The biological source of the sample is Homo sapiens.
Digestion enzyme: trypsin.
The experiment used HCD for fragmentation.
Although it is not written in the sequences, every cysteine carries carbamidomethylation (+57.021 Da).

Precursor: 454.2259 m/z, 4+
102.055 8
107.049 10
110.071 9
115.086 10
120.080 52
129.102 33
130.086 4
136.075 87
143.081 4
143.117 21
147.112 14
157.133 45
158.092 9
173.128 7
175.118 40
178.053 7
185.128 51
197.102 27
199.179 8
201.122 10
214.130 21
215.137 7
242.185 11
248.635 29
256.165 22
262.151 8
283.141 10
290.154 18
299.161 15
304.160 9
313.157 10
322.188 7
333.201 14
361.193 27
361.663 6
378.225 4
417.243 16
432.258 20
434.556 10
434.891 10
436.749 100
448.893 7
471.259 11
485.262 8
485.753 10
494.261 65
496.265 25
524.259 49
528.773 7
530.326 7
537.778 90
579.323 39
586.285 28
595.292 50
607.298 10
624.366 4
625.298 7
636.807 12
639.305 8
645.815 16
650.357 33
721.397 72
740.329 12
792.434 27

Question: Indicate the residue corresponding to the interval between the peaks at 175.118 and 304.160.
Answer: For a gap of 129.042, the match is glutamate (E), with residue mass 129.043.

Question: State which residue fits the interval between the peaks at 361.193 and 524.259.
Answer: The two peaks differ by 163.066; this matches tyrosine (Y), residue mass 163.063.

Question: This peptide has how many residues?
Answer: A total of 15 residues.

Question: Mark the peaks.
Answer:
ion	m/z
y1	175.118
y2	304.160
y3	417.243
y4	530.326
y7^2	436.749
y8^2	494.261
y9^2	537.778
y10^2	595.292
y11^2	645.815
y14^3	586.285
b2	214.130
b3	361.193
b4	524.259
b5^2	313.157
b6	740.329
y1-NH3	158.092
y8-H2O^2	485.262
y8-NH3^2	485.753
y9-H2O^2	528.773
y11-H2O^2	636.807
b2-NH3	197.102
b5-H2O	607.298
b6-H2O^2	361.663
a3	333.201
a4	496.265
immonium E	102.055
immonium F	120.080
immonium Y	136.075

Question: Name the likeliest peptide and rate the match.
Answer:
- GRFYTDSN(deam)GREILER (prob. 99%)

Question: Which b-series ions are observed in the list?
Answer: b2, b3, b4, b5 and b6.

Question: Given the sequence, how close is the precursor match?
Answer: The calculated value is m/z 454.2261, and the resulting error is -0.5 ppm.

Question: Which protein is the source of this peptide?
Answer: Lysosomal alpha-mannosidase (MAN2B1, O00754), residues 741 to 755.